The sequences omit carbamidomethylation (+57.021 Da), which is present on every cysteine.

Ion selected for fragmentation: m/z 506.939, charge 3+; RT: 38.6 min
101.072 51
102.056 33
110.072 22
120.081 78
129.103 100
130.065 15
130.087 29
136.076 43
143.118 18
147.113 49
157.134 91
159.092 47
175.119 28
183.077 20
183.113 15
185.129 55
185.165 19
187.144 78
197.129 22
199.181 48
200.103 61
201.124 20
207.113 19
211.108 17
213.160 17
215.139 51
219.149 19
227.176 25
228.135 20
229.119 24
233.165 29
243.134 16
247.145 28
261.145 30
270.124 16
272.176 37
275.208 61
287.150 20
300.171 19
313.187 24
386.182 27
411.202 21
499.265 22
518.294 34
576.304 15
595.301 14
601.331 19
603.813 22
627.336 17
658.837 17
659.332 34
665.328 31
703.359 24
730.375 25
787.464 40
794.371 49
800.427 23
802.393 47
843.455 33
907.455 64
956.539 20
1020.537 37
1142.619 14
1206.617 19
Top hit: IAQWLLEM(ox)GADKK (very high)
PTMs: oxidation on M8
Molecular formula: C68H111N17O20S
Explained intensity: 50%
Bond coverage: 10 of 12
From protein: Myotrophin-like (LOC116307112, A0A6P8J7P5)
Residues: 82-94
Assigned peaks: immonium Q at 101.072, immonium E at 102.056, y1-H2O at 129.103, y1-NH3 at 130.087, y1 at 147.113, a2 at 157.134, immonium W at 159.092, b2 at 185.129, y2 at 275.208, b3 at 313.187, internal-AQW at 386.182, b4 at 499.265, y5 at 518.294, y10-NH3^2+ at 595.301, y6-CH4SO at 601.331, y10^2+ at 603.813, y11-H2O^2+ at 658.837, y11-NH3^2+ at 659.332, y6 at 665.328, y12^2+ at 703.359, y7-CH4SO at 730.375, y7 at 794.371, y8-CH4SO at 843.455, y8 at 907.455, y9-CH4SO at 956.539, y9 at 1020.537, y10-CH4SO at 1142.619, y10 at 1206.617

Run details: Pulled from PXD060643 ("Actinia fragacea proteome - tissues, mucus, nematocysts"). Taxonomy: Actinia fragacea. The digesting enzyme was trypsin. Fragmentation: HCD; instrument: Q Exactive HF.